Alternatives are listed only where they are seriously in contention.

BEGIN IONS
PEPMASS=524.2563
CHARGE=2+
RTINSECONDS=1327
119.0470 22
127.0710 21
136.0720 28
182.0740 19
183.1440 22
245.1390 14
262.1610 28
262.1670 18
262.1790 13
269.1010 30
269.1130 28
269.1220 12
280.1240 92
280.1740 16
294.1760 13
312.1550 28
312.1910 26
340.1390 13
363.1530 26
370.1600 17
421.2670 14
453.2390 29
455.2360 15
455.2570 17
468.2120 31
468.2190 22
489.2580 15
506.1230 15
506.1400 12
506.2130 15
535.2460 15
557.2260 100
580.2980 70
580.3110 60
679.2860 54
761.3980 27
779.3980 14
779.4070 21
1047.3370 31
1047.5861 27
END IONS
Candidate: [Gln->pyro-Glu]-QEVQPITSY
Conf.: almost certain
Also possible: none
PTMs: cyclisation to pyroglutamate on the N-terminus; Molecular formula: C47H70N10O17; Monoisotopic mass: 1046.4920 Da; Precursor error: +5.7 ppm; Matched intensity: 26%; Cleavages seen: 5 of 8; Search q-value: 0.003; Organism: Homo sapiens
Fragment assignments: 182.0740 [y(1)], 269.1130 [y(2)], 294.1760 [int PIT-H2O], 312.1550 [a(3)], 312.1910 [int PIT], 340.1390 [b(3)], 370.1600 [y(3)], 468.2120 [b(4)], 580.2980 [y(5)], 761.3980 [b(7)-H2O], 779.3980 [b(7)]

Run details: Sample species: Homo sapiens. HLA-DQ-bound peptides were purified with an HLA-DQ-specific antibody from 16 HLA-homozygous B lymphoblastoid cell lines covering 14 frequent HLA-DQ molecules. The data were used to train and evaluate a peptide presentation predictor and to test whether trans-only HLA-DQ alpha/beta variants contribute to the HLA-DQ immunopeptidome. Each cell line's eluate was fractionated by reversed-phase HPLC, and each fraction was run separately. Experimental condition: run type: fraction series; strain: IHW09061; material: HLA-homozygous B lymphoblastoid cells; medium: RPMI with 15% fetal bovine serum and sodium pyruvate; extract: HLA-DQ-bound peptides (SPVL3 antibody affinity eluate); fraction: RP-HPLC fraction 19. Digestion enzyme: none used. Which instrument? TripleTOF 5600.